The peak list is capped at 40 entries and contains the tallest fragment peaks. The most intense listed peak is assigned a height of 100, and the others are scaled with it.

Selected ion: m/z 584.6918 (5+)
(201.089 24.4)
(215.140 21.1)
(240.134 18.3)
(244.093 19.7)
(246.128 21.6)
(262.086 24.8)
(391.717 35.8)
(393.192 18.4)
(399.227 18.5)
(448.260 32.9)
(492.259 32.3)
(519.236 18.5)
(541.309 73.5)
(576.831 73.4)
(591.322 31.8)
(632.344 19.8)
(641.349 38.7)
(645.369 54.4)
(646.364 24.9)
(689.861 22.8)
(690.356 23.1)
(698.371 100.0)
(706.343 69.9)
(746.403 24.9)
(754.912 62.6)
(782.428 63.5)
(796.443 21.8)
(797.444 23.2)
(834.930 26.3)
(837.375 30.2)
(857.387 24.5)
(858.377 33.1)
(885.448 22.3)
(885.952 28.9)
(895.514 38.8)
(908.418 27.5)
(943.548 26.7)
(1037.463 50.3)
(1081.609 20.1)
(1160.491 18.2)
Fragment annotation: 645.369 -> y5, 782.428 -> y6, 391.717 -> y6²⁺, 895.514 -> y7, 448.260 -> y7²⁺, 1081.609 -> y9, 541.309 -> y9²⁺, 576.831 -> y10²⁺, 641.349 -> y11²⁺, 698.371 -> y12²⁺, 754.912 -> y13²⁺, 834.930 -> y14²⁺, 885.448 -> y15²⁺, 591.322 -> b5, 706.343 -> b6, 837.375 -> b7, 908.418 -> b8, 1037.463 -> b9, 519.236 -> b9²⁺, 632.344 -> y11-H2O²⁺, 689.861 -> y12-NH3²⁺, 746.403 -> y13-NH3²⁺, 201.089 -> int. AE, 215.140 -> int. LT, 244.093 -> int. NE, 262.086 -> int. TC[Carbamidomethyl], 885.952 -> y15²⁺+i
Possible peptides:
- FSKVEDMAELTC[Carbamidomethyl]LNEASVLHNLKDR - confident, 99%
Calculated mass: 2918.4266 Da
Intensity explained: 78%
Bond coverage: 15 of 24
From protein: Myosin-10 (MYH10, P35580)

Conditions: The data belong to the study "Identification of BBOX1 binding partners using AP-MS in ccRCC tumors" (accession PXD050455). The sample was taken from Homo sapiens. Protease for the digest: trypsin. The spectra come from Q Exactive HF, and fragmentation was by HCD.